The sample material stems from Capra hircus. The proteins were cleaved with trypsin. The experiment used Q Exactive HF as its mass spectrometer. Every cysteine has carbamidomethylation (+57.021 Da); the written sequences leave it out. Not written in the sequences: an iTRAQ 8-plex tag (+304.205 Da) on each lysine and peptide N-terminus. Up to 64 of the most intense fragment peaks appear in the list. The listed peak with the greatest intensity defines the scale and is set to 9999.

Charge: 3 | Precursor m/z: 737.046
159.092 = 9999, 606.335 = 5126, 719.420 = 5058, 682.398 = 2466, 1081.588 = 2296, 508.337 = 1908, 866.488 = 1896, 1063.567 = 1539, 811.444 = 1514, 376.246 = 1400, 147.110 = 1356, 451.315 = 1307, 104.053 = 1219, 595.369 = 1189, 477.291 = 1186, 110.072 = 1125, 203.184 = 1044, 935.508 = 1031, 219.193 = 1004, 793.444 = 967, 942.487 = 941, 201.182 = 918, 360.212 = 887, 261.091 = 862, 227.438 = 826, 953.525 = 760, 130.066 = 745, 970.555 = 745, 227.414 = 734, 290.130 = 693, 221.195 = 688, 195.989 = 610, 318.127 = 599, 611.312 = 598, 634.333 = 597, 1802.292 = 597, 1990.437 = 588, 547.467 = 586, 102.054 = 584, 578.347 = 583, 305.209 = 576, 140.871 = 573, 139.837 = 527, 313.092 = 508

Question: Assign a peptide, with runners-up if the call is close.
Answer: ATELFSQWMESSGK - high, 99%

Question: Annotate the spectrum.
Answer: y1 (451.315) | y2 (508.337) | y3 (595.369) | y4 (682.398) | y5 (811.444) | y6 (942.487) | b1 (376.246) | b2 (477.291) | b3 (606.335) | b4 (719.420) | b5 (866.488) | b6 (953.525) | b7 (1081.588) | y5-H2O (793.444) | b6-H2O (935.508) | b7-H2O (1063.567) | a3 (578.347) | int. ME (261.091) | int. WM-CO (290.130) | int. WM (318.127) | imm E (102.054) | imm M (104.053) | imm W (159.092) | cleaved tag (305.209)

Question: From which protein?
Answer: Aminopeptidase (ERAP2, A0A452F430), residues 770 to 783.